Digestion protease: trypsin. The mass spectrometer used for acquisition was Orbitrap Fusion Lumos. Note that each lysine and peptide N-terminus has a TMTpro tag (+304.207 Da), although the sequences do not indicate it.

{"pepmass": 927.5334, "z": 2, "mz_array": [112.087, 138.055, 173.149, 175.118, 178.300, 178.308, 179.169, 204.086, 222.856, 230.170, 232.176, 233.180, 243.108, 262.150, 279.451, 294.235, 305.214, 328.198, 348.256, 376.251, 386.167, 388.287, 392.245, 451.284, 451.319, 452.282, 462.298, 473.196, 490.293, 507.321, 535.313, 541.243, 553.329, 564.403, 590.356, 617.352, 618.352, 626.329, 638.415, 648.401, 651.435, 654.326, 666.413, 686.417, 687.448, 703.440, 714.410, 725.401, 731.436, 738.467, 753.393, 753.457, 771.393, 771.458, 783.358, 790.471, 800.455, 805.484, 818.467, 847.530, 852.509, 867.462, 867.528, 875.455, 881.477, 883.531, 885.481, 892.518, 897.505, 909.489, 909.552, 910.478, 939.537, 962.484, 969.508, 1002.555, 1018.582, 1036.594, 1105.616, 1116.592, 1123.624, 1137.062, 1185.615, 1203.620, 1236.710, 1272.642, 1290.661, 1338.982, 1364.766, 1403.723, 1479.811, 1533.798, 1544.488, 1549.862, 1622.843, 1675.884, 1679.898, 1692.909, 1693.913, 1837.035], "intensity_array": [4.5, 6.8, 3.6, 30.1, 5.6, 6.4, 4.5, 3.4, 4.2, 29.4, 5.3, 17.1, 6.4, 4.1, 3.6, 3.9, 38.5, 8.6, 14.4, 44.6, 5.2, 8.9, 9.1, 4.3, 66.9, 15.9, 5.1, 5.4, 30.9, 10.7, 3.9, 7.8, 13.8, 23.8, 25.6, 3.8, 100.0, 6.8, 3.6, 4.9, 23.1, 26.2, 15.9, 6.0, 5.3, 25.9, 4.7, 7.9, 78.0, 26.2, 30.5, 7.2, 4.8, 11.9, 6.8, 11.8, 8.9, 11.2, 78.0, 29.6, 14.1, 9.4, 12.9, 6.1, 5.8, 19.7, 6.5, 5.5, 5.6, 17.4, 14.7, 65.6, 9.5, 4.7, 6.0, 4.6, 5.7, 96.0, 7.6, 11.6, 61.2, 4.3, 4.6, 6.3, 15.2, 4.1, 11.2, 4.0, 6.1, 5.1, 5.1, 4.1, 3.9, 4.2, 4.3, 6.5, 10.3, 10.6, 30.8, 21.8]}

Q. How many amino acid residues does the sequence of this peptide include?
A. Number of residues: 12.

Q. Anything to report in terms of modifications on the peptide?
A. None.

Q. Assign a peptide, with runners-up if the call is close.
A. ANQISPSNSSLK
Confidence in the match: 0.99

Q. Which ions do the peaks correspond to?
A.
451.319 y1
564.403 y2
651.435 y3
738.467 y4
852.509 y5
939.537 y6
1036.594 y7
1123.624 y8
1236.710 y9
1364.766 y10
376.251 b1
490.293 b2
618.352 b3
731.436 b4
818.467 b5
1002.555 b7
1116.592 b8
1203.620 b9
1290.661 b10
1018.582 y7-H2O
1105.616 y8-H2O
714.410 b4-NH3
800.455 b5-H2O
897.505 b6-H2O
1185.615 b9-H2O
1272.642 b10-H2O
348.256 a1
462.298 a2
590.356 a3
703.440 a4
790.471 a5
243.108 int. NQ
386.167 int. SPSN
473.196 int. PSNSS
305.214 whole tag

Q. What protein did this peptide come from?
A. B-cell CLL/lymphoma 9-like protein (Bcl9l, Q67FY2), residues 84 to 95.

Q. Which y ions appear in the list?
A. y1, y2, y3, y4, y5, y6, y7, y8, y9 and y10.

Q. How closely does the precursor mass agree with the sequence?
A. From the calculated m/z, 927.5325, an error of +1.0 ppm follows.

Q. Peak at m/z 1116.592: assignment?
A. You are looking at b8 at m/z 1116.592, which corresponds to the first 8 residues (ANQISPSN), charge 1+.